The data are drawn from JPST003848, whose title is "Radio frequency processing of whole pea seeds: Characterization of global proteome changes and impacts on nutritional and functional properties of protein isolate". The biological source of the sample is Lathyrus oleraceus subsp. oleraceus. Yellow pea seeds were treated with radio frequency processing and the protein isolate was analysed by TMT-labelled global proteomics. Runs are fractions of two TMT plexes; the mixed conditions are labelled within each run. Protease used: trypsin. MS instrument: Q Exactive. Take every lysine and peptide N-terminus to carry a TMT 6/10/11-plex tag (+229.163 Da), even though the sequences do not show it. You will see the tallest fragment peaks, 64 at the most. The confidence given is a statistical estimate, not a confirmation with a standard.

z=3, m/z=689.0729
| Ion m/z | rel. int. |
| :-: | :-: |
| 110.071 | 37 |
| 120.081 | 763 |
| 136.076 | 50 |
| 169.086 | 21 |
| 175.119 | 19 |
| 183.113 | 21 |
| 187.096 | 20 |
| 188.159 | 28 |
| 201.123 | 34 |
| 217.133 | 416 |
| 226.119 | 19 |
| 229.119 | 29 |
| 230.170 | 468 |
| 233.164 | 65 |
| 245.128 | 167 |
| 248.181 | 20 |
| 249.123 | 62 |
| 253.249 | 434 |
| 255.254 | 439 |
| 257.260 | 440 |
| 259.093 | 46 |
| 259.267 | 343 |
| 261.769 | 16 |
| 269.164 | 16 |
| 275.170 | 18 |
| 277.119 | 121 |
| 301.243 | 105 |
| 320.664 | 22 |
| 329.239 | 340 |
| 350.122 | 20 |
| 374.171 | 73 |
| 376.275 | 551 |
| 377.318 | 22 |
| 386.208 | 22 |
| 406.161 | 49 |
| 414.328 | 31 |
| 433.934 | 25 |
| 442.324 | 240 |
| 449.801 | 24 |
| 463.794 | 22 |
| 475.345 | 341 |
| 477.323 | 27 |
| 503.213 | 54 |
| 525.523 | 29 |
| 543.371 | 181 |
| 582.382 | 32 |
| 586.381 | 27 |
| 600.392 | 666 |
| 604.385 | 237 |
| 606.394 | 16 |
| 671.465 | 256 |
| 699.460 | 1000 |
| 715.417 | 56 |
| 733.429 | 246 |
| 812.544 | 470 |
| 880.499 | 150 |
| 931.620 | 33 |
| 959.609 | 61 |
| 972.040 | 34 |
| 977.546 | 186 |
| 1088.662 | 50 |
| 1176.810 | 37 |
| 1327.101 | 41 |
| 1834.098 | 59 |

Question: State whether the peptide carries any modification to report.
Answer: The answer is no.

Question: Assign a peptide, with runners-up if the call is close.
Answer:
1. VLTGVLFEPFEEVK [very strong]

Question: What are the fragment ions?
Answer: 699.460 b5; 120.081 imm. F; 600.392 b4; 376.275 y1; 812.544 b6; 230.170 whole tag; 217.133 int(PF-CO); 475.345 y2; 329.239 b1; 671.465 a5; 733.429 y4; 442.324 b2; 604.385 y3; 977.546 y6; 543.371 b3; 245.128 int(PF); 880.499 y5; 277.119 int(FE); 301.243 a1; 374.171 int(FEP); 249.123 int(FE-CO); 959.609 b7; 715.417 y4-H2O; 503.213 int(EPFE); 1088.662 b8; 406.161 int(FEE); 259.093 int(EE); 201.123 int(EV-CO); 931.620 a7; 582.382 b4-H2O; 414.328 a2; 229.119 int(EV); 586.381 y3-H2O

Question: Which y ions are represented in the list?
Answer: y1, y2, y3, y4, y5 and y6.

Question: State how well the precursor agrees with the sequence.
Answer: The deviation from the calculated m/z of 689.0710 is +2.7 ppm.

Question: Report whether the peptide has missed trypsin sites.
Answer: No missed sites.